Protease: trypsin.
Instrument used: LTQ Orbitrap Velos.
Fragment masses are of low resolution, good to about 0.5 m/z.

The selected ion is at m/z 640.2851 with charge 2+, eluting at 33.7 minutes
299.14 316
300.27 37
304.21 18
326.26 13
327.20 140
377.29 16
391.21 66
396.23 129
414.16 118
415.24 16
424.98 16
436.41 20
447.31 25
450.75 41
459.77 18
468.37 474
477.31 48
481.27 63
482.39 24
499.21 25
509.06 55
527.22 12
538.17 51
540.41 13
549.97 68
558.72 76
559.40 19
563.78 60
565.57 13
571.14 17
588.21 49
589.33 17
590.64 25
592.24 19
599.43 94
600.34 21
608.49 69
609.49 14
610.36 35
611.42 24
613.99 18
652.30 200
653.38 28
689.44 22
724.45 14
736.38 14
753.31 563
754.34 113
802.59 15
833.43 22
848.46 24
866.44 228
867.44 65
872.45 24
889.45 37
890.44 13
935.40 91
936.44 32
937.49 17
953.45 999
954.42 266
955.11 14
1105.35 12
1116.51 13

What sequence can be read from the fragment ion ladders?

The neutral mass of the precursor (m/z 640.2851, 2+) is 1278.556 Da.

Take water plus a proton (19.018) as the start and read the y series from the C-terminus:
y2 304.21: +285.19 = a gap, perhaps E + R, or V + W
y3 391.21: +87.00 = S
y4 538.17: +146.96 = perhaps F, or M(+15.99)
y5 652.30: +114.13 = N
y6 753.31: +101.01 = T
y7 866.44: +113.13 = L/I
y8 953.45: +87.01 = S
From the end of the y ladder to the whole peptide (MH+): 326.11 = perhaps Y + Y

Reading from the N-terminal end, the b series starts at a proton (1.007):
b2 327.20: +326.19 = perhaps Y + Y
b3 414.16: +86.96 = S
b? 889.45: +475.29 = residues not identified by this step
Remainder from the last b ion to MH+ minus water: 372.10 = perhaps W + W

The steps fix {326.19}SLTN{146.96}S{285.19}, where a mass stands for residues that they leave open. Any L could be I.

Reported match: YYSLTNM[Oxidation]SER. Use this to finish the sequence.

YY accounts for the 326.19 gap (calc. 326.127).
M[Oxidation] accounts for the 146.96 gap (calc. 147.035).
ER accounts for the 285.19 gap (calc. 285.144).
Whole peptide: calculated 1278.555 Da, measured 1278.556.

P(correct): 99%
Ion assignments: 299.14 a(2), 304.21 y(2), 327.20 b(2), 391.21 y(3), 396.23 b(3)-H2O, 414.16 b(3), 415.24 b(3) isotope, 468.37 y(8)-H2O²⁺, 477.31 y(8)²⁺, 499.21 a(4), 538.17 y(4), 558.72 y(9)²⁺, 610.36 b(5)-H2O, 652.30 y(5), 653.38 y(5) isotope, 753.31 y(6), 754.34 y(6) isotope, 848.46 y(7)-H2O, 866.44 y(7), 867.44 y(7) isotope, 872.45 b(7)-NH3, 889.45 b(7), 890.44 b(7) isotope, 935.40 y(8)-H2O, 953.45 y(8), 954.42 y(8) isotope